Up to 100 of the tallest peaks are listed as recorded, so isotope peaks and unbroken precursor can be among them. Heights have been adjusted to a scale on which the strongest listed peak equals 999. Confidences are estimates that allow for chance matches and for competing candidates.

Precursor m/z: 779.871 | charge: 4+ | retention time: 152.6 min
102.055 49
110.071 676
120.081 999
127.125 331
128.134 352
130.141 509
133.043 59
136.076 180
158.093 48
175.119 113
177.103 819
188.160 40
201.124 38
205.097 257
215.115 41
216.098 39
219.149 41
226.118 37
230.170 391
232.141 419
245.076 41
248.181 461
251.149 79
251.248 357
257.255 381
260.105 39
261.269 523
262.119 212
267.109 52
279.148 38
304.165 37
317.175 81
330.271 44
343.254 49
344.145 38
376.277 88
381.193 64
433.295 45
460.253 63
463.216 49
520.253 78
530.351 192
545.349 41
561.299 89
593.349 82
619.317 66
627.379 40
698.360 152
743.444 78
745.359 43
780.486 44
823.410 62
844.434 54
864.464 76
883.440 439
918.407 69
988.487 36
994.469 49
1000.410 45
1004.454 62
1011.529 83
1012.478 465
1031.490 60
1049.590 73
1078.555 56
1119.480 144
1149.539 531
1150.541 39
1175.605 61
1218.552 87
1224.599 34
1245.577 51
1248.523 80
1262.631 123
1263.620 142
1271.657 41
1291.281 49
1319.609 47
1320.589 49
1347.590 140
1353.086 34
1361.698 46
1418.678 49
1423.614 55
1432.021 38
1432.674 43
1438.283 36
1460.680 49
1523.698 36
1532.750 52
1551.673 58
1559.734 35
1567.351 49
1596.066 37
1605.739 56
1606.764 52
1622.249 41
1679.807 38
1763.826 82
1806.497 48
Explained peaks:
175.119: y1 +R
232.141: y2 +G
460.253: y4 +ID
561.299: y5 +T
698.360: y6 +H
883.440: y8 +GQ
1012.478: y9 +E
1149.539: y10 +H
1262.631: y11 +L
1361.698: y12 +V
205.097: b2 +GF
262.119: b3 +G
745.359: b19³⁺
158.093: y1-NH3
215.115: y2-NH3
994.469: y9-H2O
1320.589: b23-NH3²⁺
177.103: a2
201.124: int VT
226.118: int PQ
245.076: int DE
251.149: int LH
260.105: int C(cam)V
267.109: int HE
304.165: int GFV
344.145: int VDE
520.253: int TFRD
102.055: E immonium
110.071: H immonium
120.081: F immonium
133.043: C(cam) immonium
127.125: tag reporter
128.134: tag reporter
130.141: tag reporter
1150.541: y10 isotope
Ranked matches:
  GFGFVTFRDPQC(cam)VDEVLHEGQHTIDGR (0.99)
Modifications: carbamidomethylation on C12 | Calculated mass: 3115.4570 Da | Matched intensity: 56% | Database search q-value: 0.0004 | From protein: RNA-binding protein Musashi (MGAL_10B036119, A0A8B6D2Y9) | Position in protein: 50-76 | Species: Mytilus galloprovincialis | Observed mass: 3115.455 Da | Stretches of unproven order: G1-F2, F4-E15, G20-Q21, I24-D25

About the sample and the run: The sample was taken from Mytilus galloprovincialis. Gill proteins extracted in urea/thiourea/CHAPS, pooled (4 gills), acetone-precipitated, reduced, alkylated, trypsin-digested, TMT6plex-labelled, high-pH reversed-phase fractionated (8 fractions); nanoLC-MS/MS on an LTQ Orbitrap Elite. Sample details: run type: fraction series; material: gills; mixed conditions: control, solvent control (acetone) and TDCPP 10 µg/L at 7 and 28 days; extract: high pH reversed-phase peptide fraction; fraction: fraction 8. Protein digestion was performed with trypsin. For these measurements the instrument was LTQ Orbitrap Elite.